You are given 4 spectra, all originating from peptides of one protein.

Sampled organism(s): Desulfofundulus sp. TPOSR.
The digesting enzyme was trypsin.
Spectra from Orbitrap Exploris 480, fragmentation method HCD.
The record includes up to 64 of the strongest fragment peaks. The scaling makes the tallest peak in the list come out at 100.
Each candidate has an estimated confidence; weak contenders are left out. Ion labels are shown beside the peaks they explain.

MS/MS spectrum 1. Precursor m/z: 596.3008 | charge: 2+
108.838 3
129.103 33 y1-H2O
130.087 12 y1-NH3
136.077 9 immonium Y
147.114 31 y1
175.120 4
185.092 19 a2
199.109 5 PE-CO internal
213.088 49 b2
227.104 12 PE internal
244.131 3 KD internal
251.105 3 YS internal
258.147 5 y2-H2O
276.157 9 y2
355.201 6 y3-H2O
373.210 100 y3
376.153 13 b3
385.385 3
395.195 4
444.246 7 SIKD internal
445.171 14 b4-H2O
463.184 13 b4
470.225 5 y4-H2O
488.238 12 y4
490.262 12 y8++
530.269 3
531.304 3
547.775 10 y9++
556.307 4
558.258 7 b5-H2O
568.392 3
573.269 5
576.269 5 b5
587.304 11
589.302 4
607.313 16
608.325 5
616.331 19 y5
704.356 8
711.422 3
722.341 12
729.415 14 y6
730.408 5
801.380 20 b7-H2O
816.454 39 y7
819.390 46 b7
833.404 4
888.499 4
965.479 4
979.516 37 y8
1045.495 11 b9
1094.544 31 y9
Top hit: PDYSIKDPEK
Conf.: firm, 99%

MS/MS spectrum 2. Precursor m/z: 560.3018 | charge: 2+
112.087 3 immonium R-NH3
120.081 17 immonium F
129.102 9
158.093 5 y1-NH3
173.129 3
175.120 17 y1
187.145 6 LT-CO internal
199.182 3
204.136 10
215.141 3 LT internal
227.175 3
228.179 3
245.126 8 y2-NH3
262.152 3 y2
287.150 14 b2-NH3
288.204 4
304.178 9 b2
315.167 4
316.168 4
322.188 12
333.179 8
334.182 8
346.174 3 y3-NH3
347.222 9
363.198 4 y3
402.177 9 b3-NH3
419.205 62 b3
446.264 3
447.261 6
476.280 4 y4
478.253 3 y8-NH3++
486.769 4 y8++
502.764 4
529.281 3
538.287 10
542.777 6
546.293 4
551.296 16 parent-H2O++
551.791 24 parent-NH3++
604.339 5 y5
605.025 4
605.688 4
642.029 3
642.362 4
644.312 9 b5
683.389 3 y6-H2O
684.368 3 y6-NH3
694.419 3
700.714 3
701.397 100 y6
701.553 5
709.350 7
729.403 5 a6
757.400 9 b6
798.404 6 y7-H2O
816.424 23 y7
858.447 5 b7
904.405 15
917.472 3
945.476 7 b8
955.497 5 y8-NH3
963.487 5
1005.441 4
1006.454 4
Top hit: FRDPQLTSR
Conf.: firm, 99%

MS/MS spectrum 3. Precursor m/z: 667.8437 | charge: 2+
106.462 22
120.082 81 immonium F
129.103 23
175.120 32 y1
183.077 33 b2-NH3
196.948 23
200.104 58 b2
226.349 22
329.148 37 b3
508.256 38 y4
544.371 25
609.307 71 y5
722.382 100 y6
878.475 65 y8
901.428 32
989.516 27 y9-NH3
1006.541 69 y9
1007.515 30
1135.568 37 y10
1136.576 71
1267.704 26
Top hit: AQEQGVITAFDR
Conf.: firm, 99%

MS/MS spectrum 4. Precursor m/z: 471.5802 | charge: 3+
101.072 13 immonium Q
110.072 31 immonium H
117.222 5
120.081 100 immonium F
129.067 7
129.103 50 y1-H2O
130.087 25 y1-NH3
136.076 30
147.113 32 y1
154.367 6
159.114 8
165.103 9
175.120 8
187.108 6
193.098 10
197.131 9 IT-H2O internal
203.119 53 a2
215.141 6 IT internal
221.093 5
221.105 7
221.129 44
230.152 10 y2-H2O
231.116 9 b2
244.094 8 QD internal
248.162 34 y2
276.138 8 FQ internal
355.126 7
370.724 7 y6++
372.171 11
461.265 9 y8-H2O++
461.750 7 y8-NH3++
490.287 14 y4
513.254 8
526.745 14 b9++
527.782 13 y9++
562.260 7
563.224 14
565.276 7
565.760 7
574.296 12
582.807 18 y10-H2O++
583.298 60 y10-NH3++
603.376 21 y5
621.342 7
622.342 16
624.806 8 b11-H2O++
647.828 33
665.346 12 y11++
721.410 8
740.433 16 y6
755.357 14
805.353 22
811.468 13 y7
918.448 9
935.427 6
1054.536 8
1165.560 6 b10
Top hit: T[Dehydrated]FQDQAHLEITK
Conf.: good, 85%

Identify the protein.
Carbon monoxide dehydrogenase (SAMN02745219_00981, A0A1M6DNC7, Desulfofundulus thermosubterraneus).

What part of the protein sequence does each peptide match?
FRDPQLTSR (4-12), AQEQGVITAFDR (41-52), PDYSIKDPEK (134-143), TFQDQAHLEITK (474-485).

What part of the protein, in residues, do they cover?
6% of the sequence (43 out of 673 residues).